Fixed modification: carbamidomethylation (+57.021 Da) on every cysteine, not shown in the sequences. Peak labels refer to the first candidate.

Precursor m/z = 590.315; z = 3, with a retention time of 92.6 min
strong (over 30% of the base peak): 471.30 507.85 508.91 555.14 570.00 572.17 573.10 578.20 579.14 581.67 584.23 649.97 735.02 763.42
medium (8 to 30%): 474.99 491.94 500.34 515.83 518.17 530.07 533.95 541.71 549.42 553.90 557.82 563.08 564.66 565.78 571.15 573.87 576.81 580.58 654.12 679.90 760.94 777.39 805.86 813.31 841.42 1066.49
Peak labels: 471.30 is y5; 805.86 is y16++; 500.34 is b10++; 557.82 is b11++; 649.97 is b13++; 735.02 is b15++; 763.42 is b16++; 841.42 is y9 or y17++
Proposed sequence: SAALDVEELADALGLGPK
Estimated confidence: 60%

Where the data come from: Only two runs are present: one labelled as a control and one labelled 'PDSSalt', probably a salt treatment or a different sample type. Enzyme: trypsin. Fragmentation type: CID. Fragment tolerance: 0.5 m/z.